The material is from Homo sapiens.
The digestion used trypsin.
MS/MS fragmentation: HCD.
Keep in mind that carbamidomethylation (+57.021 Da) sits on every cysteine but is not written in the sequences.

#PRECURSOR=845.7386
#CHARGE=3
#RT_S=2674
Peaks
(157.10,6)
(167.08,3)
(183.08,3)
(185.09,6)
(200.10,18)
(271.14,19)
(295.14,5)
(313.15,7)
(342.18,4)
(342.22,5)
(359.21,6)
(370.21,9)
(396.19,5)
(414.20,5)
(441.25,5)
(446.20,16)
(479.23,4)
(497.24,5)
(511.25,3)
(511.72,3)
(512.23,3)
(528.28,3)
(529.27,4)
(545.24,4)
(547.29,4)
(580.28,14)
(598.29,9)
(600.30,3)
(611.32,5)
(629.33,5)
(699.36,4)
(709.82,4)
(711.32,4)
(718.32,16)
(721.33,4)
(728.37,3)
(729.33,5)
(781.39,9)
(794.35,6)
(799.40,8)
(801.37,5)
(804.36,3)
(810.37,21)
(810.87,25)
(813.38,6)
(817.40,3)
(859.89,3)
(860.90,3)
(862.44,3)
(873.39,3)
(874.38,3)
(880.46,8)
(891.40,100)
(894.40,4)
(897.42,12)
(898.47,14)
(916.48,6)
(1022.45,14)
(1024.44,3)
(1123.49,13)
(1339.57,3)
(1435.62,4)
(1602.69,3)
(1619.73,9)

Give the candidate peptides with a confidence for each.
1. AQAVASTSTVPSPSQTMPSCTSPSR, probability 0.99

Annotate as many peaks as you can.
891.40 -> y8 | 810.87 -> y15 2+ iso1 | 810.37 -> y15 2+ | 271.14 -> b3 | 200.10 -> b2 | 718.32 -> y13 2+ | 446.20 -> y8 2+ | 1022.45 -> y9 | 898.47 -> b10-H2O | 1123.49 -> y10 | 1619.73 -> y15 | 370.21 -> b4 | 598.29 -> internal PSPSQT | 799.40 -> b9-H2O | 313.15 -> internal PSQ | 157.10 -> internal PS-CO | 916.48 -> b10 | 359.21 -> y3 | 185.09 -> internal PS | 794.35 -> y7 | 342.22 -> a4 | 441.25 -> b5 | 801.37 -> y15-H2O 2+ | 497.24 -> internal PSPSQ | 611.32 -> b7-H2O | 629.33 -> b7 | 295.14 -> internal PSQ-H2O | 547.29 -> y5 | 709.82 -> y13-NH3 2+ | 342.18 -> y3-NH3 | 545.24 -> internal PSQTM | 1435.62 -> y13 | 529.27 -> y5-H2O | 1602.69 -> y15-NH3 | 874.38 -> y8-NH3 | 528.28 -> b6 | 183.08 -> b2-NH3 | 511.72 -> y9 2+ | 859.89 -> y16 2+ | 511.25 -> b6-NH3 | 873.39 -> y8-H2O | 817.40 -> b9 | 167.08 -> internal PS-H2O